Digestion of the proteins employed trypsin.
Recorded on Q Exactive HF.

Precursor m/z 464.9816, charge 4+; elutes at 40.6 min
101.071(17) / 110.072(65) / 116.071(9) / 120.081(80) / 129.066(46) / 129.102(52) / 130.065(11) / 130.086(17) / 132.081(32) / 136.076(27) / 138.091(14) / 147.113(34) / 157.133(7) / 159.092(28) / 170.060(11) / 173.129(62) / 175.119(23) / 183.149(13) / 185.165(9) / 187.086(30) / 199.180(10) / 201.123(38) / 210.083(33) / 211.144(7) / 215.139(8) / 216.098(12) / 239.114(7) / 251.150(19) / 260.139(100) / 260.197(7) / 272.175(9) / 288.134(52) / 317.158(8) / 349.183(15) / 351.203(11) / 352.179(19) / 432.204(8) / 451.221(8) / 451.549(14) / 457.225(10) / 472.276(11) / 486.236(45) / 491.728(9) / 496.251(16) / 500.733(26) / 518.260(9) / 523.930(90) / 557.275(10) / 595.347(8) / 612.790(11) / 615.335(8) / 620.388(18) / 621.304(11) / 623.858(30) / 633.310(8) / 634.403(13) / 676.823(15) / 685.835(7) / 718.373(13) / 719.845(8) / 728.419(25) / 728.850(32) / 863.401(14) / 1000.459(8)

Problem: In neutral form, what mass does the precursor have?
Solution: Taking the proton mass 1.00728 off the m/z and then multiplying by 4 gives 1855.897 Da.

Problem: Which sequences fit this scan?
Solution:
1. TWLSQQLHTEHFSSR [99%]

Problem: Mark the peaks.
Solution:
175.119 → y1
349.183 → y3
496.251 → y4
633.310 → y5
317.158 → y5 2+
863.401 → y7
432.204 → y7 2+
1000.459 → y8
500.733 → y8 2+
557.275 → y9 2+
621.304 → y10 2+
457.225 → y11 3+
728.850 → y12 2+
486.236 → y12 3+
523.930 → y13 3+
288.134 → b2
491.728 → y8-H2O 2+
612.790 → y10-NH3 2+
676.823 → y11-NH3 2+
719.845 → y12-H2O 2+
260.139 → a2
173.129 → internal LS-CO
201.123 → internal LS
216.098 → internal SQ
239.114 → internal HT
251.150 → internal LH
101.071 → immonium Q
110.072 → immonium H
120.081 → immonium F
159.092 → immonium W

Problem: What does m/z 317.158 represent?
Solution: At m/z 317.158 the ion is y5 2+, which denotes the last 5 residues (HFSSR), charge 2+.

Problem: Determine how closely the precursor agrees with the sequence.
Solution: theoretical_mz=464.9814; error=+0.4 ppm.

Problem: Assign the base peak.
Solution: m/z 260.139 is assigned as a2, that is, the first 2 residues (TW), charge 1+, minus CO.